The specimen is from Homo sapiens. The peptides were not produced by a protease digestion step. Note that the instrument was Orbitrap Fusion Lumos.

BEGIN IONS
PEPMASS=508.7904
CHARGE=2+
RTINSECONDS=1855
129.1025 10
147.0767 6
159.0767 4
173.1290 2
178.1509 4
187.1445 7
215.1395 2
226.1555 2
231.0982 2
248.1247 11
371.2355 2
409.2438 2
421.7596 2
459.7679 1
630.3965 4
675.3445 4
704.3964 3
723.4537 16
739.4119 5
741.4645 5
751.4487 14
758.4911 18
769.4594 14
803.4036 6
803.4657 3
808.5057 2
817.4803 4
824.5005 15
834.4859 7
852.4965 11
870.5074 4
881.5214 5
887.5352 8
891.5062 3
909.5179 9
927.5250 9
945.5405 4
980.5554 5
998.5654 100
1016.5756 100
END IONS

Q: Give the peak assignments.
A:
m/z 147.0767: y2
m/z 231.0982: a2
m/z 248.1247: y3
m/z 371.2355: y7-NH3^2+
m/z 630.3965: y6
m/z 741.4645: y7-NH3
m/z 751.4487: b6-H2O
m/z 758.4911: y7
m/z 769.4594: b6
m/z 852.4965: b7-H2O
m/z 870.5074: b7
m/z 887.5352: y8
m/z 909.5179: b8-H2O
m/z 927.5250: b8
m/z 1016.5756: p

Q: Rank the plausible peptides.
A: EEKRLITGA [confident]

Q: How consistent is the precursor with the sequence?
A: Expected m/z 508.7904; deviation 0.0 ppm.

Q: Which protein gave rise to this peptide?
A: WD repeat-containing protein 3 (WDR3, Q9UNX4), residues 202 to 210.

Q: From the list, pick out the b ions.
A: b6, b7 and b8.

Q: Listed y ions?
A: y2, y3, y6, y7 and y8.